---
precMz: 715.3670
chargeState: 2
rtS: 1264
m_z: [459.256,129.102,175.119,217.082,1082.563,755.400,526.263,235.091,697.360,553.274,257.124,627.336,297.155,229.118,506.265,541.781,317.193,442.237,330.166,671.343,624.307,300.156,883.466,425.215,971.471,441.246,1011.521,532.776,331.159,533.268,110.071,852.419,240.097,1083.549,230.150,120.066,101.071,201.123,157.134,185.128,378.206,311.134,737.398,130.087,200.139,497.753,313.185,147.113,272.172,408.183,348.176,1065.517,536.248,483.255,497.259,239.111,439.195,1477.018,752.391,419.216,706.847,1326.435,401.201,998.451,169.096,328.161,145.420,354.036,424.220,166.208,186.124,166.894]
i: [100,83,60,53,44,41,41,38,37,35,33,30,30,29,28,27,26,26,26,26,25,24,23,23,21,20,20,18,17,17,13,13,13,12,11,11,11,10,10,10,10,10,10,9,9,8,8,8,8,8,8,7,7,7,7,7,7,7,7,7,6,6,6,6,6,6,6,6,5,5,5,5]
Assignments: 120.066: y1 +T | 235.091: y2 +D | 348.176: y3 +L | 419.216: y4 +A | 971.471: y9 | 230.150: b2 +KT | 459.256: b5 +TGA | 627.336: b7 +PA | 755.400: b8 +Q | 378.206: b8²⁺ | 883.466: b9 +Q | 442.237: b9²⁺ | 1011.521: b10 +Q | 506.265: b10²⁺ | 1082.563: b11 +A | 541.781: b11²⁺ | 217.082: y2-H2O | 330.166: y3-H2O | 401.201: y4-H2O | 313.185: b3-H2O | 441.246: b5-H2O | 737.398: b8-H2O | 497.259: b10-H2O²⁺ | 497.753: b10-NH3²⁺ | 1065.517: b11-NH3 | 532.776: b11-H2O²⁺ | 533.268: b11-NH3²⁺ | 706.847: prec-NH3²⁺ | 157.134: internal AL-CO | 169.096: internal AP | 185.128: internal AL | 201.123: internal LD-CO | 229.118: internal LD | 257.124: internal QQ | 297.155: internal PAQ | 300.156: internal ALD | 328.161: internal AQQ | 331.159: internal TTGA | 425.215: internal PAQQ | 553.274: internal PAQQQ | 624.307: internal PAQQQA | 101.071: Q immonium
Candidates: {"KTTGAPAQQQALDT": "high"}
Mods: none | Theoretical neutral mass: 1428.7209 Da | Explained intensity: 66% | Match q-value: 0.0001 | Residues the ladder does not order: K1-T2, T3-A5, P6-A7

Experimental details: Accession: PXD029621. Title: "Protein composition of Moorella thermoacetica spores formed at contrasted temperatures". Sample species: Moorella thermoacetica ATCC 39073. Sample details: strain: ATCC 39073; material: spores; treatment: sporulation at 55 °C; medium: meat liver agar; extract: total spore protein extract. The peptides result from digestion with trypsin. Instrument and fragmentation method: Exactive Plus, HCD.